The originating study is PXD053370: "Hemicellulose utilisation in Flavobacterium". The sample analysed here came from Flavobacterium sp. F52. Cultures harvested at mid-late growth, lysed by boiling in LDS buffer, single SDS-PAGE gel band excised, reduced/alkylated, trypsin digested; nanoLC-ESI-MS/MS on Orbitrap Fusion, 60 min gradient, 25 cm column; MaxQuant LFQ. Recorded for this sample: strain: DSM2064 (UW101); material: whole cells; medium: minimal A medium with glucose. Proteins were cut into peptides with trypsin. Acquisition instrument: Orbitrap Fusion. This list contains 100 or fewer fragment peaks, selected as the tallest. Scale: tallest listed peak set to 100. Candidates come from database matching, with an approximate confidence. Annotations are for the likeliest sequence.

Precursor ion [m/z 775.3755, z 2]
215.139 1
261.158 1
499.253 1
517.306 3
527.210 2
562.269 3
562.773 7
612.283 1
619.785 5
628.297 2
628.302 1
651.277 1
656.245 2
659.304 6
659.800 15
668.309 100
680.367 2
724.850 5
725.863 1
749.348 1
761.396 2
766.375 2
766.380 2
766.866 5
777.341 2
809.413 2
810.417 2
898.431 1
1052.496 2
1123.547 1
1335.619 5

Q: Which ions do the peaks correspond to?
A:
- 261.158: y_2
- 517.306: y_4
- 680.367: y_5
- 809.413: y_6
- 1052.496: y_8
- 1123.547: y_9
- 562.269: y_9(2+)
- 619.785: y_10(2+)
- 1335.619: y_11
- 668.309: y_11(2+)
- 724.850: y_12(2+)
- 215.139: b_2
- 659.304: y_11-18(2+)
- 659.800: y_11-17(2+)
- 766.375: p-18(2+)
- 766.866: p-17(2+)
- 527.210: int(PDANE)
- 656.245: int(PDANEE)

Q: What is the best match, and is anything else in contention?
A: TLPDANEEYKQNK
Probability correct: 99%
Other contenders: n/a

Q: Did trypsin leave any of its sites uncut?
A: The chain stayed uncut after K10, which makes 1.

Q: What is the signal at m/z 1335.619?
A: m/z 1335.619: y_11, the last 11 residues (PDANEEYKQNK), charge 1+.

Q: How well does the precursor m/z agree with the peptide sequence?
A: The deviation from the calculated m/z of 775.3783 is -3.6 ppm.